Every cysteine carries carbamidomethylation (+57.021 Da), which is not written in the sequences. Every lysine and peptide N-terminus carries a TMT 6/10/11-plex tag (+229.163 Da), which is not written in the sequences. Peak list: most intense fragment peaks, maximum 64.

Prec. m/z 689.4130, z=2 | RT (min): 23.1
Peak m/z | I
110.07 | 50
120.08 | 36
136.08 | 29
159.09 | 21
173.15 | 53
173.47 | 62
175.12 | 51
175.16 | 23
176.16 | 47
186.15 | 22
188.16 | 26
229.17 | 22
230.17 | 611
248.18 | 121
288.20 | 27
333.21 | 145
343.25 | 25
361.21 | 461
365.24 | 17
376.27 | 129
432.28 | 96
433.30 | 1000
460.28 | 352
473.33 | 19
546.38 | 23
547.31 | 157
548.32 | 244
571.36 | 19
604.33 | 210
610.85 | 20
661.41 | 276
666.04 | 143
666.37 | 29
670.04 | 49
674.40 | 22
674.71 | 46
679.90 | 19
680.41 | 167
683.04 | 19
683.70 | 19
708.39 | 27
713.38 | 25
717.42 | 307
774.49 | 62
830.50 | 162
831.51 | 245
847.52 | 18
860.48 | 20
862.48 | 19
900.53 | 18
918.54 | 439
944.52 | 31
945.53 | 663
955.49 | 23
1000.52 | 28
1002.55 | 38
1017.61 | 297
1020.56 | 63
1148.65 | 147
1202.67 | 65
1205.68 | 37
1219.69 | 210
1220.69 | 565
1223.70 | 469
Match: MVSGIIDGK (very high, 99%)
Modified residues: only the fixed ones | Chemical formula: C55[13C]8H110N12[15N]2O17S | Theoretical neutral mass: 1376.8103 Da | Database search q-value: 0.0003 | Source protein: Glycerol-3-phosphate dehydrogenase [NAD(+)] (CTHT_0056030, G0SC59) | Precursor neutral mass: 1376.811 Da | Order not fixed by the main ion series: none
Peak identities: 433.30 y2 | 945.53 b7 | 230.17 cleaved tag | 361.21 b1 | 918.54 y7 | 460.28 b2 | 717.42 b5 | 1017.61 y8 | 661.41 y4 | 831.51 y6 | 548.32 y3 | 604.33 b4 | 680.41 parent-H2O++ | 830.50 b6 | 547.31 b3 | 333.21 a1 | 376.27 y1 | 432.28 a2 | 774.49 y5 | 1002.55 b8 | 900.53 y7-H2O

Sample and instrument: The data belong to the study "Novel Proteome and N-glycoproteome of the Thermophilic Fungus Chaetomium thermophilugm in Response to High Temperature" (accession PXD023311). The sample originates from Thermochaetoides thermophila. Sample details: strain: CGMCC 3.17990; material: mycelium; medium: CCM medium; time: 3 days growth; temperature: 30, 50 and 55 °C mixed in one TMT set; fraction: 12. Cleaved with trypsin. Acquisition: HCD on Q Exactive Plus.